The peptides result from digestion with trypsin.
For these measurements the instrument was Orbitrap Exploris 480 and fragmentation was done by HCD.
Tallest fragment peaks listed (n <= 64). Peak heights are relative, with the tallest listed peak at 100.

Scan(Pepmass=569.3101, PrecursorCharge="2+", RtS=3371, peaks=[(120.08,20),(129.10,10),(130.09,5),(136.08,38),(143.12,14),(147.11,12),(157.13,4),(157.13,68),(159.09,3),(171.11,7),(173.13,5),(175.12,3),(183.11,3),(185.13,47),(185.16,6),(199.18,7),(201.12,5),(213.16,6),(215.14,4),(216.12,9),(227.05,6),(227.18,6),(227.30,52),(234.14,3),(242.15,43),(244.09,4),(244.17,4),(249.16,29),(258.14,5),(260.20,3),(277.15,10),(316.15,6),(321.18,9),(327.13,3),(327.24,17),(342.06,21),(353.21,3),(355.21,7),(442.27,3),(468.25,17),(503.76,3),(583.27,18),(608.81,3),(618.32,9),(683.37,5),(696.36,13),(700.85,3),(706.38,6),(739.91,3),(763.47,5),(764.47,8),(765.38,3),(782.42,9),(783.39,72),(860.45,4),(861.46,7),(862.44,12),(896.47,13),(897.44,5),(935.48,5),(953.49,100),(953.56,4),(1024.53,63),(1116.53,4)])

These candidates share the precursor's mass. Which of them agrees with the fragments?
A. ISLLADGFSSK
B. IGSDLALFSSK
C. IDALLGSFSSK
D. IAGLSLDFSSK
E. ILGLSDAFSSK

Result: D, IAGLSLDFSSK. b and y ions matched to peaks: 6 for A, 7 for B, 5 for C, 13 for D and 6 for E.

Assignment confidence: 0.99
Peaks accounted for: 120.08 imm(F), 129.10 y1-H2O+, 130.09 y1-NH3+, 143.12 int. GL-CO, 147.11 y1+, 157.13 a2+, 171.11 int. GL, 173.13 int. LS-CO, 183.11 int. LS-H2O, 185.13 b2+, 201.12 int. LS, 234.14 y2+, 242.15 b3+, 258.14 int. GLS, 316.15 int. SLD, 321.18 y3+, 442.27 b5+, 468.25 y4+, 503.76 y10-H2O++, 583.27 y5+, 696.36 y6+, 765.38 y7-H2O+, 783.39 y7+, 896.47 y8+, 935.48 y9-H2O+, 953.49 y9+, 1024.53 y10+